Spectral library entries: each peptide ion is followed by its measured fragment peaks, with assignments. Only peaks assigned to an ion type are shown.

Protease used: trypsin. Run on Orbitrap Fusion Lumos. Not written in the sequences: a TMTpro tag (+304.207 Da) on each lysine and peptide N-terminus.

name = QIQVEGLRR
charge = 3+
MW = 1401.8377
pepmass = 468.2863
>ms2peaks
112.087; 9 <imm R-NH3>
175.119; 52 <y1>
242.149; 6 <IQ internal>
251.166; 28 <y4++>
305.214; 13 <intact tag>
433.273; 100 <b1>
484.298; 23 <y4-NH3>
501.325; 17 <y4>
518.363; 9 <a2>
546.357; 42 <b2>
613.341; 29 <y5-NH3>
674.416; 24 <b3>
712.409; 18 <y6-NH3>
729.436; 13 <y6>
840.468; 18 <y7-NH3>
857.496; 9 <y7>
902.525; 3 <b5>
953.554; 11 <y8-NH3>
970.577; 7 <y8>
Certainty: 99%

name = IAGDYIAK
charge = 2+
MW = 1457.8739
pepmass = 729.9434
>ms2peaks
305.214; 37 <intact tag>
390.303; 49 <a1>
407.155; 6 <AGDY internal>
418.299; 100 <b1>
451.320; 61 <y1>
461.340; 3 <a2>
489.335; 36 <b2>
522.357; 82 <y2>
546.357; 9 <b3>
635.441; 29 <y3>
661.384; 96 <b4>
720.936; 7 <parent-H2O++>
796.452; 13 <a5>
798.504; 58 <y4>
824.447; 72 <b5>
909.536; 14 <a6>
913.531; 11 <y5>
937.531; 67 <b6>
970.551; 33 <y6>
1008.567; 44 <b7>
1041.589; 62 <y7>
Certainty: 99%